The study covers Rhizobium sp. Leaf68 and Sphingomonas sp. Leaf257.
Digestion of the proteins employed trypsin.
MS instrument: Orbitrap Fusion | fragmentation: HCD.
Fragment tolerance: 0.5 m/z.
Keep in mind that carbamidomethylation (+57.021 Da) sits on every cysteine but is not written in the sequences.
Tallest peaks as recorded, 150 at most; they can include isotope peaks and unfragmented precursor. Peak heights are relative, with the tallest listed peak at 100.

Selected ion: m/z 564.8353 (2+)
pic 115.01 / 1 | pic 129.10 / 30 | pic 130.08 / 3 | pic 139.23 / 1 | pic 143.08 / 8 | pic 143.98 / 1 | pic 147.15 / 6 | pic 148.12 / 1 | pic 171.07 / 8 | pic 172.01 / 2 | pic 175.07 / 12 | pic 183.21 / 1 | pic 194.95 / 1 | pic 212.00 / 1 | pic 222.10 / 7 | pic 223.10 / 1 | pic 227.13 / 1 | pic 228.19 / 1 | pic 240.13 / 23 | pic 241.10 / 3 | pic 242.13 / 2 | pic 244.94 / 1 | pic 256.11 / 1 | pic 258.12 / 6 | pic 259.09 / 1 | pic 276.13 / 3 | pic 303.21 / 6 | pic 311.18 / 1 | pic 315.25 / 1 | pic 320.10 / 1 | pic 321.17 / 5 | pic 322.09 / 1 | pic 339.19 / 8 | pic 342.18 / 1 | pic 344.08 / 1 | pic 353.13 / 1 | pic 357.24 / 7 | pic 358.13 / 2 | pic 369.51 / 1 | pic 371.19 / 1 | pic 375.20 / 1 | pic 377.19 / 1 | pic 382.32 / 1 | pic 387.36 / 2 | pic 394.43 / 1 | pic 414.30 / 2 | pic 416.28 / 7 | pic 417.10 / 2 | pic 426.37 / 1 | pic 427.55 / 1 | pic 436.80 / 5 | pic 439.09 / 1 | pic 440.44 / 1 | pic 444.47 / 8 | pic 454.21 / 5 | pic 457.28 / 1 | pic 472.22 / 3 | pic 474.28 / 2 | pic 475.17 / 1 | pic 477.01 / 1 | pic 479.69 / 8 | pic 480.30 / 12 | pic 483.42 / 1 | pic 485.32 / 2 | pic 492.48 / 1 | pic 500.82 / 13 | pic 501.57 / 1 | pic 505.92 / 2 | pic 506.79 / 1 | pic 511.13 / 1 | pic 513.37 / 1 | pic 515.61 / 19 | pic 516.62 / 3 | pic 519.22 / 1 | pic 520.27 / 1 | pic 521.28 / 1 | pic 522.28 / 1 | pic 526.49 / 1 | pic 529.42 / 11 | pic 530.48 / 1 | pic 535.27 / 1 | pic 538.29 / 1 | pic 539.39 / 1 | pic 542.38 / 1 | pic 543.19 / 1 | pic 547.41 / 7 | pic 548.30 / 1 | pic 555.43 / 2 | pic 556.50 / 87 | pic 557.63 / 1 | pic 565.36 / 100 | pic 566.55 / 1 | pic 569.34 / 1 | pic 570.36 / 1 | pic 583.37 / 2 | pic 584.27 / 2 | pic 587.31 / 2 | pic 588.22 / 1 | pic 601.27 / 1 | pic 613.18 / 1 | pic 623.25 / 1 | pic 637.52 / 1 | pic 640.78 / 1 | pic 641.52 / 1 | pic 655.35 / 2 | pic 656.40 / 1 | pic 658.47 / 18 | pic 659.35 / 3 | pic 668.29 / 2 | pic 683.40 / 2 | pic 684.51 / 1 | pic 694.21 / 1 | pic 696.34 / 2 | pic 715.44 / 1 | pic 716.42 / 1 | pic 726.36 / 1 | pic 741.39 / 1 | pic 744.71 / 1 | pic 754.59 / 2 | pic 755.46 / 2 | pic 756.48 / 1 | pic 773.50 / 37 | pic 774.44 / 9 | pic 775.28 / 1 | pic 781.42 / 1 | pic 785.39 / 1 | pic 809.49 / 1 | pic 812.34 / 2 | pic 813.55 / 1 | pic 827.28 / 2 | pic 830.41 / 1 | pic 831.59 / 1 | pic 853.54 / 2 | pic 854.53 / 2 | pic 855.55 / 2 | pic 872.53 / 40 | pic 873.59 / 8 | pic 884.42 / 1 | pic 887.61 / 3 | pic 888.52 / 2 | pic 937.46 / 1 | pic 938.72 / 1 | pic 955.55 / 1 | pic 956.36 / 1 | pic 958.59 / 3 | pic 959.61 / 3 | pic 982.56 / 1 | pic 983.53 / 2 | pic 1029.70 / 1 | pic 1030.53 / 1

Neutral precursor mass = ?
1127.656 Da, calculated as (m/z − 1.00728) × 2.

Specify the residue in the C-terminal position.
K, that is, lysine.

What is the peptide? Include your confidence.
VAAGDKIVVEK
ID confidence: confident, 99%

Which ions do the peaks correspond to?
[(147.15, "y1"), (276.13, "y2"), (474.28, "y4"), (587.31, "y5"), (887.61, "y8"), (444.47, "y8++"), (958.59, "y9"), (479.69, "y9++"), (515.61, "y10++"), (171.07, "b2"), (754.59, "b8"), (129.10, "y1-H2O"), (258.12, "y2-H2O"), (357.24, "y3-H2O"), (143.08, "a2"), (475.17, "y4 13C"), (588.22, "y5 13C"), (888.52, "y8 13C")]